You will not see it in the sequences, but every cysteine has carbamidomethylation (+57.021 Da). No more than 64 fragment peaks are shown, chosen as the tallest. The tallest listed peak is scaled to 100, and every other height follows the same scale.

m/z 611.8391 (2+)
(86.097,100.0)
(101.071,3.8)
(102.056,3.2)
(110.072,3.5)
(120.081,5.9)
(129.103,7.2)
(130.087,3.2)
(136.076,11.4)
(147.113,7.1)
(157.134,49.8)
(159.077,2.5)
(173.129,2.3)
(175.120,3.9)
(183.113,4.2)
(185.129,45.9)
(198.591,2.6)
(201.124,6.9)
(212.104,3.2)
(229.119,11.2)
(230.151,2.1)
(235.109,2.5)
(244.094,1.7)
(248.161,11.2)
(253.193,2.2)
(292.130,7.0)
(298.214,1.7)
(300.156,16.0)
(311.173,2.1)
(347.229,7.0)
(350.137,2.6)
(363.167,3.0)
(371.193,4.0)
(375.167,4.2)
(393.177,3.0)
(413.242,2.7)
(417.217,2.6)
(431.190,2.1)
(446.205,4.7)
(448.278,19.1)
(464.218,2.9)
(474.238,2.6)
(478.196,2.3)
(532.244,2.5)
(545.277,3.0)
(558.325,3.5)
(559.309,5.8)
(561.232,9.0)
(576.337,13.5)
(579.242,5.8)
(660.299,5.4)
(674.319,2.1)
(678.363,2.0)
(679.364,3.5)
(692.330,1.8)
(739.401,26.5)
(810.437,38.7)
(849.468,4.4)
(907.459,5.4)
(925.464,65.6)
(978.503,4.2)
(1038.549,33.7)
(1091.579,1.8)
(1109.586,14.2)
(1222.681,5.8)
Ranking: {"LALDAYQTVTK": "99%"}
Intensity explained: 86%
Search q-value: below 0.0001
Precursor neutral mass: 1221.664 Da
Residues whose order the peaks leave open: none
Interpreted peaks: 86.097 (L/I immonium) | 101.071 (Q immonium) | 129.103 (y1-H2O) | 130.087 (y1-NH3) | 136.076 (Y immonium) | 147.113 (y1) | 157.134 (a2) | 173.129 (internal TV-CO) | 183.113 (internal TV-H2O) | 185.129 (b2) | 201.124 (internal TV) | 229.119 (internal LD) | 230.151 (y2-H2O) | 235.109 (internal AY) | 248.161 (y2) | 292.130 (internal YQ) | 298.214 (b3) | 300.156 (internal ALD) | 347.229 (y3) | 350.137 (internal DAY) | 363.167 (internal AYQ) | 371.193 (internal ALDA) | 375.167 (internal YQT-H2O) | 393.177 (internal YQT) | 413.242 (b4) | 448.278 (y4) | 464.218 (internal AYQT) | 478.196 (internal DAYQ) | 558.325 (y5-H2O) | 559.309 (y5-NH3) | 576.337 (y5) | 739.401 (y6) | 810.437 (y7) | 907.459 (y8-H2O) | 925.464 (y8) | 1038.549 (y9) | 1091.579 (y10-H2O) | 1109.586 (y10)

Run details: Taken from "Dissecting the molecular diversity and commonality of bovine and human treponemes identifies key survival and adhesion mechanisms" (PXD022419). Cell pellets lysed in SDS/DTT with heating and sonication, FASP digestion with trypsin, desalted; nanoLC on a 50 cm C18 column with a 90 min gradient; Q Exactive data-dependent top-10 HCD. Experimental condition: organism: Treponema phagedenis; material: cell pellet. Proteins were subjected to digestion with trypsin. The mass spectrometer was Q Exactive.